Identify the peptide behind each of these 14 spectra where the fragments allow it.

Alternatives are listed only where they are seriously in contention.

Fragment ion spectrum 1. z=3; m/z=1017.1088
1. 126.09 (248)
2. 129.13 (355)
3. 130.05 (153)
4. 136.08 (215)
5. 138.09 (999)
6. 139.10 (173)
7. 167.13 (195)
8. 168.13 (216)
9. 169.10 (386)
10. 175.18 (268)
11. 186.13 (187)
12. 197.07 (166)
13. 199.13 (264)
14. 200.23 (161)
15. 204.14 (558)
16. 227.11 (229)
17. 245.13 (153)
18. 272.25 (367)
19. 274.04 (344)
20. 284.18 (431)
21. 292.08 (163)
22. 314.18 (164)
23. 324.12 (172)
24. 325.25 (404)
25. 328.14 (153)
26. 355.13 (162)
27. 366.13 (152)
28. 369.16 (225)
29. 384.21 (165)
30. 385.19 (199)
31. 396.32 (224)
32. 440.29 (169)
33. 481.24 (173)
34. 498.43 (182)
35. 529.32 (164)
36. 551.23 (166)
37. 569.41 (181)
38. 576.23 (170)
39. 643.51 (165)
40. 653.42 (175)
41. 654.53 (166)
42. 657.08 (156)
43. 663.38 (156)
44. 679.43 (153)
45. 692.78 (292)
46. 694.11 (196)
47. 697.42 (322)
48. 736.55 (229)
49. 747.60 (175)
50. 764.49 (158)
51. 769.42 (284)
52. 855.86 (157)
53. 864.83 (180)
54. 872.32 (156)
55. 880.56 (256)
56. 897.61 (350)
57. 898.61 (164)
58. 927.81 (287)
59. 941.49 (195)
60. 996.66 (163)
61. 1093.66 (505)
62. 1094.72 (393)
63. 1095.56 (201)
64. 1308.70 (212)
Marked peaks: -
Best match: no reliable match

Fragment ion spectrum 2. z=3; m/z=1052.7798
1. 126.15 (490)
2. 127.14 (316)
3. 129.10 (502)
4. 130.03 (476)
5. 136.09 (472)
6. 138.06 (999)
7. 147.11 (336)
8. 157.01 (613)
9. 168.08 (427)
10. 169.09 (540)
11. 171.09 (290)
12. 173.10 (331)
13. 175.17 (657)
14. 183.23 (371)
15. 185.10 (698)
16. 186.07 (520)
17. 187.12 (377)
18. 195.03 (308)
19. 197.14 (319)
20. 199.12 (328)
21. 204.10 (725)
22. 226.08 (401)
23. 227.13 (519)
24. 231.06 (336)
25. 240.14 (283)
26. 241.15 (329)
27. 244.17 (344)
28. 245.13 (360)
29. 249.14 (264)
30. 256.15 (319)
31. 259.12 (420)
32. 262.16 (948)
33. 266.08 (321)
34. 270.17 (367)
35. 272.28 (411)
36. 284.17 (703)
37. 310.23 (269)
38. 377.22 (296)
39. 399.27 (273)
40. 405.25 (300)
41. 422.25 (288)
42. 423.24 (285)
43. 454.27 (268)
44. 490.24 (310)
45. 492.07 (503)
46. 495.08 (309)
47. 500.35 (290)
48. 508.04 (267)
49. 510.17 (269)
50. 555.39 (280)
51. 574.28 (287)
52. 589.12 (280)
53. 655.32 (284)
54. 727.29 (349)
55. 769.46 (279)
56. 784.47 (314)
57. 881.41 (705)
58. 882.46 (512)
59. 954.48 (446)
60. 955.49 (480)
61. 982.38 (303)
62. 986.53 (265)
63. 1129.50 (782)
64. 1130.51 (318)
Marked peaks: -
Best match: not identified

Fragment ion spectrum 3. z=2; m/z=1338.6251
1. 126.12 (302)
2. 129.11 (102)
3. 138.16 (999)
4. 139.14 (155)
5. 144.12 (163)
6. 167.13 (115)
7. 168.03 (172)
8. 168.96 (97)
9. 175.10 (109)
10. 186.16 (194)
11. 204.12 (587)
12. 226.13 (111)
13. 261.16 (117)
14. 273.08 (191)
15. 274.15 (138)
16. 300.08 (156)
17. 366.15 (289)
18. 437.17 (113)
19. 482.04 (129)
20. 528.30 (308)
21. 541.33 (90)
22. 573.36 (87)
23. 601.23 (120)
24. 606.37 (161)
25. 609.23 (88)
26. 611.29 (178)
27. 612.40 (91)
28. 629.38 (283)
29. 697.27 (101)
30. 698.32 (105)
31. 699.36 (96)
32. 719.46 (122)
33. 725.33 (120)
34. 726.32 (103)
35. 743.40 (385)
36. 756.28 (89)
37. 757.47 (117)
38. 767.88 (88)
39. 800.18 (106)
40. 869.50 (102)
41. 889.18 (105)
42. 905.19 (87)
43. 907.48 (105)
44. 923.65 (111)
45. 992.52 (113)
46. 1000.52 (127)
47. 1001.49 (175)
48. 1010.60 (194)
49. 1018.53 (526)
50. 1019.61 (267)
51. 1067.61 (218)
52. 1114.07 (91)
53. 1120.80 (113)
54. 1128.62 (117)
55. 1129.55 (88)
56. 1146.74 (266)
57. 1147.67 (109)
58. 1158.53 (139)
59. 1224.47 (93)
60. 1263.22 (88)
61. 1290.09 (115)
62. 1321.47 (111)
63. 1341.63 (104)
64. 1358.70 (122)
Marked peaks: -
Best match: unidentified

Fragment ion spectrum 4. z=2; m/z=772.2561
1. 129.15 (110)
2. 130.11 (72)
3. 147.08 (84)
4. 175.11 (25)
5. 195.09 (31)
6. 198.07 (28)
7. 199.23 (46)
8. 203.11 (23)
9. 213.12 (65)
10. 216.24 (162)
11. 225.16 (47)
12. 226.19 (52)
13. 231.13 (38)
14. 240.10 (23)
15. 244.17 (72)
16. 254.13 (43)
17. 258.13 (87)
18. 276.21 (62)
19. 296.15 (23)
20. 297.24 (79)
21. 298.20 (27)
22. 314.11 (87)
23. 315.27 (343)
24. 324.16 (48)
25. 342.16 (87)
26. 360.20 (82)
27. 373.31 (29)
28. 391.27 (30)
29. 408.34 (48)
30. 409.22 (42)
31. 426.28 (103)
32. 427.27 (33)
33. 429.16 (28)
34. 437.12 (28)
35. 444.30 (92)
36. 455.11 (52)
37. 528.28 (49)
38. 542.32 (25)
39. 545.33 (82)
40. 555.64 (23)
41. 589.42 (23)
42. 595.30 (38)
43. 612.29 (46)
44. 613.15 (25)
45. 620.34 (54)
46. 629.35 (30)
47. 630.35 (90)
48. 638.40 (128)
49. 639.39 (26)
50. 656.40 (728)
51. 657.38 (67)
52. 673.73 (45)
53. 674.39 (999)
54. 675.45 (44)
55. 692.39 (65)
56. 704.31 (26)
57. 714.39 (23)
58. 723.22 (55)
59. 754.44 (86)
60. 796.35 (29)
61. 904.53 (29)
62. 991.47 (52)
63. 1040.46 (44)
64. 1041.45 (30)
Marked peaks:
y1-H2O: 129.15
y1: 147.08
a2: 203.11
b2-H2O: 213.12
b2: 231.13
y2-H2O: 258.13
y2: 276.21
y3: 391.27
b4-H2O: 437.12
b4: 455.11
b5: 542.32
y9^2+: 545.33
y5-H3PO4: 589.42
b6-H2O: 595.30
y6-H3PO4: 704.31
y8-H3PO4: 904.53
y9-H3PO4: 991.47
Best match: DDSHSAEDS[Phospho]EDEK
Assignment confidence: secure
Other contenders: nothing close
Mods: phosphorylation on S9 | Chemical formula: C55H83N16O34P | Precursor error: -1.2 ppm | Species: Mus musculus | Stretches of unproven order: S3-H4, A6-E10

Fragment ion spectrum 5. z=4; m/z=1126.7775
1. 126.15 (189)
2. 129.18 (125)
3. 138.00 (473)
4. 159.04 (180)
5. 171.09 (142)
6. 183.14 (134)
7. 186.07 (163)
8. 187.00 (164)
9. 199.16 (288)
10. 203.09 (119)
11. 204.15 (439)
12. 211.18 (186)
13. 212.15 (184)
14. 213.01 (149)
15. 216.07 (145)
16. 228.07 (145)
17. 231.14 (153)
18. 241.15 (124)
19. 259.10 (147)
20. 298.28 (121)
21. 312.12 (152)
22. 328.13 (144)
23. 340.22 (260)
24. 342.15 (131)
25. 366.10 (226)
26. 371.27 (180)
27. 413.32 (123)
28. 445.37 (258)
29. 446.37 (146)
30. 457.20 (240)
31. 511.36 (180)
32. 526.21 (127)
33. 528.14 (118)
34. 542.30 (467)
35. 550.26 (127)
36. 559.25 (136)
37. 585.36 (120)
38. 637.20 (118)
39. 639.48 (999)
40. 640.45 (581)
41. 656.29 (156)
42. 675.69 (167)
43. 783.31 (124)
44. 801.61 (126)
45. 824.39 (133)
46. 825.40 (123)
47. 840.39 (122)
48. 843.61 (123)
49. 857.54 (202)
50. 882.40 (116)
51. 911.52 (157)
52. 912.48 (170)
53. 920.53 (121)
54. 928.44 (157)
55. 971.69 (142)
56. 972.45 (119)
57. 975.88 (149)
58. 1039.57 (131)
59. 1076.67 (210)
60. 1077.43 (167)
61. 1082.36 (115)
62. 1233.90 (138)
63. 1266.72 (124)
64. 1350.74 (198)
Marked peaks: -
Best match: not identified

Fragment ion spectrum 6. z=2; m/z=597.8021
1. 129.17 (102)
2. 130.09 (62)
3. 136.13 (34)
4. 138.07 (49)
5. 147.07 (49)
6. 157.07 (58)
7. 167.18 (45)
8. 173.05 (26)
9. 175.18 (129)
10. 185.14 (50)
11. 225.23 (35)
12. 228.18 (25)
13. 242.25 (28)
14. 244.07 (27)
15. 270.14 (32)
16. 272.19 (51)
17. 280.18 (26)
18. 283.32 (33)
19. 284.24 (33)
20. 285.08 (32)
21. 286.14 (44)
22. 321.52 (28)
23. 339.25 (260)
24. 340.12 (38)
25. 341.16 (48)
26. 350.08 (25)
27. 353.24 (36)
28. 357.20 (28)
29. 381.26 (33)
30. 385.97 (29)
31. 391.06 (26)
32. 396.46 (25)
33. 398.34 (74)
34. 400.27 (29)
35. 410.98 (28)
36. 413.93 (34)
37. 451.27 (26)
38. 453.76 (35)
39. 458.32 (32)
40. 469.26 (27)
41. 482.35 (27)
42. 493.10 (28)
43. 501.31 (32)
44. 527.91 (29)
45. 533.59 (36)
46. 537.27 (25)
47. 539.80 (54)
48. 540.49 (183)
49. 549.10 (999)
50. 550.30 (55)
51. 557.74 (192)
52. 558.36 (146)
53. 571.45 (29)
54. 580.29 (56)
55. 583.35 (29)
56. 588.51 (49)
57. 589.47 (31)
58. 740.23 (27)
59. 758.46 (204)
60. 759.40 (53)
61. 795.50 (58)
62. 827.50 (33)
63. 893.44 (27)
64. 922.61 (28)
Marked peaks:
a1: 129.17
y1-H2O: 157.07
y1: 175.18
a2: 242.25
b2: 270.14
y2-NH3: 286.14
b3-H3PO4: 339.25
precursor-H3PO4^2+: 549.10
y7: 758.46
y7 M+1: 759.40
y8-H3PO4: 827.50
b9-H3PO4: 922.61
Best match: RIS[Phospho]PASSLQR
Assignment confidence: uncertain
Other contenders: RISPASS[Phospho]LQR [outside chance]; RISPAS[Phospho]SLQR [outside chance]
The site of the modification is ambiguous.
Species: Mus musculus

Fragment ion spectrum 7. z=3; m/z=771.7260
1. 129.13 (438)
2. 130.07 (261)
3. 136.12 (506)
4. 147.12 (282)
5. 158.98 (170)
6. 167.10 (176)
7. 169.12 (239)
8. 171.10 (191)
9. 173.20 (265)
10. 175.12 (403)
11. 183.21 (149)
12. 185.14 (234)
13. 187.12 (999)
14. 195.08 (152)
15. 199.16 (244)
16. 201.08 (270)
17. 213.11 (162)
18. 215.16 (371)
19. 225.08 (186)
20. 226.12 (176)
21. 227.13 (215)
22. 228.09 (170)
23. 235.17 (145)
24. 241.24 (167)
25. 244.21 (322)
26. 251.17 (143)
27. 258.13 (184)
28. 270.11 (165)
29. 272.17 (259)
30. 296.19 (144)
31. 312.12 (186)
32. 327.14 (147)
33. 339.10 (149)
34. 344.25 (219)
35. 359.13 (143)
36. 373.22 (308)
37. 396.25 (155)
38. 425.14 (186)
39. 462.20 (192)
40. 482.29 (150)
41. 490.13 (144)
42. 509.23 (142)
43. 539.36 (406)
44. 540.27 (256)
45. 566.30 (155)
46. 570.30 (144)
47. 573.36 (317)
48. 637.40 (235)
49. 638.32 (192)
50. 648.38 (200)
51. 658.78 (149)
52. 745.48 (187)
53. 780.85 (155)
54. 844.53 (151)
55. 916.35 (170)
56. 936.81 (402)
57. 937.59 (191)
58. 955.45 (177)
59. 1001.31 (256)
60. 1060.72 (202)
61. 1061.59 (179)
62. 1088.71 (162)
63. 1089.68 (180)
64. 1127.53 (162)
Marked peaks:
immonium Y: 136.12
y1: 175.12
a2: 187.12
b2: 215.16
y2-H2O: 258.13
b3: 344.25
y3: 373.22
y5-H3PO4: 539.36
y5: 637.40
y16^2+ or y17-H3PO4^2+: 936.81
b10: 1088.71
y10-H3PO4: 1127.53
Best match: TLEPVRPPVVPNDYVPS[Phospho]PTR
Assignment confidence: secure
Other contenders: nothing close
Mods: phosphorylation on S17 | Chemical formula: C101H162N27O33P | Precursor error: -0.2 ppm | Species: Mus musculus | Stretches of unproven order: T1-L2, P4-V10, P11-V15, P16-S17, P18-T19

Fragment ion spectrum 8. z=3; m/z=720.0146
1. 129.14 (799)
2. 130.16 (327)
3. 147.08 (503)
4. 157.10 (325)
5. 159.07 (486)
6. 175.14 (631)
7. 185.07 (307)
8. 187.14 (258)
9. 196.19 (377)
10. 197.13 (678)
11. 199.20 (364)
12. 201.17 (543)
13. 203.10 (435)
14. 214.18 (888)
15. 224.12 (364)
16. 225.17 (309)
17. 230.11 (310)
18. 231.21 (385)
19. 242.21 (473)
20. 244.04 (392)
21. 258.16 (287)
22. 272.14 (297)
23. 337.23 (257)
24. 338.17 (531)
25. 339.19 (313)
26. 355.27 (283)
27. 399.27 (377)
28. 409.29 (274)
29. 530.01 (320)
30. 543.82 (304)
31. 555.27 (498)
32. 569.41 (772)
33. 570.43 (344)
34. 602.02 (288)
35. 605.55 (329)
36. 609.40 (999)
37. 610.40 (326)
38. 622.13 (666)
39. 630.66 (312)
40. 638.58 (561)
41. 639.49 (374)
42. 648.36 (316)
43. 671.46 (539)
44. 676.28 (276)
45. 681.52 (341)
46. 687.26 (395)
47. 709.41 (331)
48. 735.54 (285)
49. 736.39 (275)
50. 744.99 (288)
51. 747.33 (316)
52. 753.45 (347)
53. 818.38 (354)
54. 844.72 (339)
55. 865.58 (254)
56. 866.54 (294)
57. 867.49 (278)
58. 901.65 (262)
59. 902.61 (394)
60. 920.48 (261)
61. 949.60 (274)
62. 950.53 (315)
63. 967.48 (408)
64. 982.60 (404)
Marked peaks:
y1: 175.14
a2: 214.18
b2: 242.21
b3-H2O: 337.23
b3: 355.27
y3: 399.27
b4-NH3: 409.29
b5: 555.27
y10^2+ or y16^3+: 602.02
y5: 609.40
y5 M+1: 610.40
b12^2+: 648.36
precursor-H3PO4^3+: 687.26
y8-H3PO4: 866.54
y16^2+: 902.61
Best match: QLLAEQVSSHTTSS[Phospho]PLHSR
Assignment confidence: probable
Other contenders: QLLAEQVSSHTTS[Phospho]SPLHSR [outside chance]
The site of the modification is ambiguous.
Mods: phosphorylation on S14 | Chemical formula: C87H145N28O34P | Precursor error: +0.2 ppm | Species: Mus musculus | Stretches of unproven order: Q1-L2, A4-E5, Q6-T12, S13-S14, P15-L16, H17-S18

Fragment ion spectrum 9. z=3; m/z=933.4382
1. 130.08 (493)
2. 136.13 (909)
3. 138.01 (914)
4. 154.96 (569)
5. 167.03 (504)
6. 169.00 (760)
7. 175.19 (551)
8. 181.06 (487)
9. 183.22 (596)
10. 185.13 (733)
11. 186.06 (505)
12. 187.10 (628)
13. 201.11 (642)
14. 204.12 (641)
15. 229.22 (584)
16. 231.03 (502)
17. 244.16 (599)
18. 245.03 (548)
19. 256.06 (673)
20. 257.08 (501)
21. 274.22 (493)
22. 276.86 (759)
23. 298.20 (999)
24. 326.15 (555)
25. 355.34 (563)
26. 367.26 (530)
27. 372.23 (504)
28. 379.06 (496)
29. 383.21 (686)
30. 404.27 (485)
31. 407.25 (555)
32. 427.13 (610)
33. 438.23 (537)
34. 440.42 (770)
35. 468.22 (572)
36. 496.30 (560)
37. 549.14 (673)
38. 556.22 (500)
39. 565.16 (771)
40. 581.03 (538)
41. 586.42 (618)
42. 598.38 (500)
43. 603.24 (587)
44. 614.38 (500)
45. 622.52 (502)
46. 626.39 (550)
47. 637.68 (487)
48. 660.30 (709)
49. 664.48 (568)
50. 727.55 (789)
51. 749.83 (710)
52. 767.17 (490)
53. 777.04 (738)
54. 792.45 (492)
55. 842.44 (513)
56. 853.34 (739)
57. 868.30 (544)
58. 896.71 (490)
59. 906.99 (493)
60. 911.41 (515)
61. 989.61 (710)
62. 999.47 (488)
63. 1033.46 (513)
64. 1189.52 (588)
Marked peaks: -
Best match: unassigned

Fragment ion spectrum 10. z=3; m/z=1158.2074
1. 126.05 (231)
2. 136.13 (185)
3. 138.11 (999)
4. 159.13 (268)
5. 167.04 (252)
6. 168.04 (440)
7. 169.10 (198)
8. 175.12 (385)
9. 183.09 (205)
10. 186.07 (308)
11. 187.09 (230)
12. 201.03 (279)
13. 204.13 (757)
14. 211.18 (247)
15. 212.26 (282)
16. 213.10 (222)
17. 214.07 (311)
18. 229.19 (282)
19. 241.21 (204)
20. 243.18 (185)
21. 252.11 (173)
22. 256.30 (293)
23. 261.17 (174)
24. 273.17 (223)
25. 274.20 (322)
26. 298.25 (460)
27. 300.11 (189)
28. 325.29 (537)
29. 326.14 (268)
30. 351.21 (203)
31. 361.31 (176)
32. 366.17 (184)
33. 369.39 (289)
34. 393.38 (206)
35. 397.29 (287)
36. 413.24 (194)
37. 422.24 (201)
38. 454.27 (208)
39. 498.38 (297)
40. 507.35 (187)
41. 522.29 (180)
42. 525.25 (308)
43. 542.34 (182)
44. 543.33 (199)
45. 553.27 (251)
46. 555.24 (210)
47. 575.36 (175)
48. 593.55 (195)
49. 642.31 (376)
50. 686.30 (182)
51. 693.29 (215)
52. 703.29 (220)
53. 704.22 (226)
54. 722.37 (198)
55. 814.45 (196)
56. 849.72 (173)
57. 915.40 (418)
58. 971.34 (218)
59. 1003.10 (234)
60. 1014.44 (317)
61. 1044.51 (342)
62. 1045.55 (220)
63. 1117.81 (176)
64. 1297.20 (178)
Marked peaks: -
Best match: unassigned

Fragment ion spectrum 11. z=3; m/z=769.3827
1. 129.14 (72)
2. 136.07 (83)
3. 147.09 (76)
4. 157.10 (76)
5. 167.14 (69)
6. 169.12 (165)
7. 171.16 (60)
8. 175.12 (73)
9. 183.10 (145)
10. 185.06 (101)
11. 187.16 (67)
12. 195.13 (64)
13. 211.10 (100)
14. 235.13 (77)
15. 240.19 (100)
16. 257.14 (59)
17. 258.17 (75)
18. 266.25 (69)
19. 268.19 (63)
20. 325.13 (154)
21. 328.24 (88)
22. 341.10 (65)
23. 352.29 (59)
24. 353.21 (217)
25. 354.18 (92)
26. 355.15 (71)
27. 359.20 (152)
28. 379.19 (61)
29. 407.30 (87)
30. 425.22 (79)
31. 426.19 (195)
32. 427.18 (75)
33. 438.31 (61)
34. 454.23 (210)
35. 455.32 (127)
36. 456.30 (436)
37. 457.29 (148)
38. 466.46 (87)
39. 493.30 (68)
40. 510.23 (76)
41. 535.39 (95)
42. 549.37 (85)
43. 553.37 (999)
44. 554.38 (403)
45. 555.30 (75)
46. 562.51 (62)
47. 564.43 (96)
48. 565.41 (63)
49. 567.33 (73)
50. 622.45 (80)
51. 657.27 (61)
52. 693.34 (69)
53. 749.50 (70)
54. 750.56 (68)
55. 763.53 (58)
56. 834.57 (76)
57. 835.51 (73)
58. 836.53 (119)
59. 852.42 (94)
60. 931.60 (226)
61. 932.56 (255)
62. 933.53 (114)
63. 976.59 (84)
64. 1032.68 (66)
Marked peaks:
y1-H2O: 129.14
y1: 147.09
a2: 183.10
b2: 211.10
y3: 359.20
b4: 379.19
y4: 456.30
y4 M+1: 457.29
b6-H2O: 549.37
y5: 553.37
y5 M+1: 554.38
b12^2+: 562.51
b6: 567.33
y7: 749.50
b9: 852.42
y9-H3PO4: 931.60
Best match: LPPASTPTSPSSPGLS[Phospho]PVPPPDK
Assignment confidence: uncertain
Other contenders: LPPASTPTSPSS[Phospho]PGLSPVPPPDK [outside chance]; LPPASTPTSPS[Phospho]SPGLSPVPPPDK [outside chance]
The site of the modification is ambiguous.
Species: Mus musculus

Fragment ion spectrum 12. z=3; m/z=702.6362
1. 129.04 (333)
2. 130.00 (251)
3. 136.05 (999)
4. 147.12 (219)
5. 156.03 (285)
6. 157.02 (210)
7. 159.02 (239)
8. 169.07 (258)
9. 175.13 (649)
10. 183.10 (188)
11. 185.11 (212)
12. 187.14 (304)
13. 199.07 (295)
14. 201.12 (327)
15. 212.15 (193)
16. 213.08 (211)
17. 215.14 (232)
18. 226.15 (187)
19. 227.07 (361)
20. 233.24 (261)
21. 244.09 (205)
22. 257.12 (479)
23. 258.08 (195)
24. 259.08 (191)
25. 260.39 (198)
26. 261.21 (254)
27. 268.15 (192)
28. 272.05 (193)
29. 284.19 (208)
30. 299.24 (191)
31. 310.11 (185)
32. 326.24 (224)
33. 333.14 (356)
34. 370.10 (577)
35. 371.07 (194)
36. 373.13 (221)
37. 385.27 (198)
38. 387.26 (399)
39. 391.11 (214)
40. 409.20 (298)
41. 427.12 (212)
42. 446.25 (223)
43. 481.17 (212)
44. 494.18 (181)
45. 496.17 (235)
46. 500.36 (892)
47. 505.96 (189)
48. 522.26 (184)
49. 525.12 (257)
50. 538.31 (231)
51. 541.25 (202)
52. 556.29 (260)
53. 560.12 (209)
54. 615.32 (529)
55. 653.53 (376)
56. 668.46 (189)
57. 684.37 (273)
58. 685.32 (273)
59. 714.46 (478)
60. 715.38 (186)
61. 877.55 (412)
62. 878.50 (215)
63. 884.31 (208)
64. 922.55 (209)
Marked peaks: -
Best match: unidentified

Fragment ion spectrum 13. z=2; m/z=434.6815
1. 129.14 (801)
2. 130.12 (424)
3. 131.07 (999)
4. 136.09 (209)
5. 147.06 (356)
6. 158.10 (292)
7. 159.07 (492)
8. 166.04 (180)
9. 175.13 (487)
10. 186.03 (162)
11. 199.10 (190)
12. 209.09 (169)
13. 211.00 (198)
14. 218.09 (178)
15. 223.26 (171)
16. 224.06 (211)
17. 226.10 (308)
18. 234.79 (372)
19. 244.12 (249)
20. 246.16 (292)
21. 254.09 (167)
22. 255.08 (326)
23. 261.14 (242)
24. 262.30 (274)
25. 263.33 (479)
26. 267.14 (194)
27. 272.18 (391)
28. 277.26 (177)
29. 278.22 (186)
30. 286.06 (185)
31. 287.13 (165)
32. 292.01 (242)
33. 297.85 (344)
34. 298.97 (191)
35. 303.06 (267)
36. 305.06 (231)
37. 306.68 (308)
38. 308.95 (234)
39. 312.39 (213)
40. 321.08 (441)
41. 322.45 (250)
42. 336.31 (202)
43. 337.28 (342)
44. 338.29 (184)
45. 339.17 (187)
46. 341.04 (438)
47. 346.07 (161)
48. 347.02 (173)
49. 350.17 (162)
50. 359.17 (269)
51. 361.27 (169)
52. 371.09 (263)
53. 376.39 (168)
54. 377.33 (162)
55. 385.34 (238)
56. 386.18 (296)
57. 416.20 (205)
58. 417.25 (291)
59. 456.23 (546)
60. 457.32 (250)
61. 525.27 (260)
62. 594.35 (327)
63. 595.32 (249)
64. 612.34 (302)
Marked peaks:
a2: 131.07
y1-NH3: 158.10
b2: 159.07
y1: 175.13
a3: 218.09
b3: 246.16
y5-H3PO4^2+: 263.33
y2: 272.18
y6-H3PO4^2+: 306.68
y3: 359.17
y4: 456.23
y5-H3PO4: 525.27
y6-H3PO4: 612.34
Best match: SASS[Phospho]PSPR
Assignment confidence: probable
Other contenders: nothing close
Mods: phosphorylation on S4 | Chemical formula: C31H54N11O16P | Precursor error: -0.4 ppm | Species: Mus musculus | Stretches of unproven order: S1-A2

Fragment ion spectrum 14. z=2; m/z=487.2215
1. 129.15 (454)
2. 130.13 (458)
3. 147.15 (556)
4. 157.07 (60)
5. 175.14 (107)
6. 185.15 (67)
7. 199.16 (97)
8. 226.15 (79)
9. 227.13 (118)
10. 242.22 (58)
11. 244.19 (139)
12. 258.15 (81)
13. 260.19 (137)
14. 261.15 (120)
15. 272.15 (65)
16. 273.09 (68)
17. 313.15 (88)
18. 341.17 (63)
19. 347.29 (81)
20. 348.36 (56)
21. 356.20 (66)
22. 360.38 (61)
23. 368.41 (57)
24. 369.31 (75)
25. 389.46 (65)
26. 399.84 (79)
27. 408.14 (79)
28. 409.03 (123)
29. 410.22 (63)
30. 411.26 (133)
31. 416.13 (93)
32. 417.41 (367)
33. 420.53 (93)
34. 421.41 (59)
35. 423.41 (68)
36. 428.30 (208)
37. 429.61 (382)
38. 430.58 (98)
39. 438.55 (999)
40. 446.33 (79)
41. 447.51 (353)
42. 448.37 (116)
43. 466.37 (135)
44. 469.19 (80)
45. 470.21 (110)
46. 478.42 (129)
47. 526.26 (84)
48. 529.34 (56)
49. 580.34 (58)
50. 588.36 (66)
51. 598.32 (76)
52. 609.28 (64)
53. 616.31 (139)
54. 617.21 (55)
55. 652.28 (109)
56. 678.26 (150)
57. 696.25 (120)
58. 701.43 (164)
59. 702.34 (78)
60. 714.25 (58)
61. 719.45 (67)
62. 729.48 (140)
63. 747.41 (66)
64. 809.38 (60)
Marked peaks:
y1-H2O: 129.15
y1-NH3: 130.13
y1: 147.15
b2-H2O: 226.15
b2-NH3: 227.13
y2-H2O: 242.22
b2: 244.19
y2: 260.19
b3-H3PO4: 313.15
y3: 347.29
b3: 411.26
b4-H3PO4: 428.30
precursor-H3PO4^2+: 438.55
y4: 448.37
precursor-H2O^2+: 478.42
b4: 526.26
b5-H3PO4: 529.34
b5-H2O: 609.28
b6-H3PO4: 616.31
b6-H3PO4 M+1: 617.21
b6-H2O: 696.25
b6: 714.25
b7-H3PO4: 729.48
b7-H2O: 809.38
Best match: SRS[Phospho]DTSLK
Assignment confidence: probable
Other contenders: nothing close
Mods: phosphorylation on S3 | Chemical formula: C35H65N12O18P | Precursor error: +0.7 ppm | Species: Mus musculus | Stretches of unproven order: S1-R2

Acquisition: The sample originates from Mus musculus. Spectra from Orbitrap Fusion Lumos. MS2 resolution: low (0.5 m/z tolerance).